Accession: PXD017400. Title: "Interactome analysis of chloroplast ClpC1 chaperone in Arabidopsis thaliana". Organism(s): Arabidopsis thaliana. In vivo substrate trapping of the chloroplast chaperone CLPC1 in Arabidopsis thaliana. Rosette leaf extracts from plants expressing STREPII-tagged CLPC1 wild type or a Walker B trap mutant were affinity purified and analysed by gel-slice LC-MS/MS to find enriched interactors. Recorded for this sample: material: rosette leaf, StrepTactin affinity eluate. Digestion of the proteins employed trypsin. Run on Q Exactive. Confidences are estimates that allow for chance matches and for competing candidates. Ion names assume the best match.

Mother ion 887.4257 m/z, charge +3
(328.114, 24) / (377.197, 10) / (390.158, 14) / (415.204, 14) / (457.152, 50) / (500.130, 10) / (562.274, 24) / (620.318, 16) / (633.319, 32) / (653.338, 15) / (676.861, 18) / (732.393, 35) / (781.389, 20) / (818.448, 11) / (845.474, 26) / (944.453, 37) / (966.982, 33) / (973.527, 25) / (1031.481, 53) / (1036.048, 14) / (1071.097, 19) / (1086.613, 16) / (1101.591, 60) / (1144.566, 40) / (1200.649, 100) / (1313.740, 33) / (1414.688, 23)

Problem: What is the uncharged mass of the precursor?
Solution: The expression (m/z − 1.00728) × 3 evaluates to 2659.255 Da.

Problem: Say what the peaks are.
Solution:
  562.274 y(4)
  633.319 y(5)
  732.393 y(6)
  845.474 y(7)
  973.527 y(8)
  1101.591 y(9)
  1200.649 y(10)
  1313.740 y(11)
  966.982 y(16)++
  328.114 b(3)
  457.152 b(4)

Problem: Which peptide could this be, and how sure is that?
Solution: [-17.0265]-QSEEASIDDLM[+15.9949]ELVQQIVAFHMK (confidence 0.99)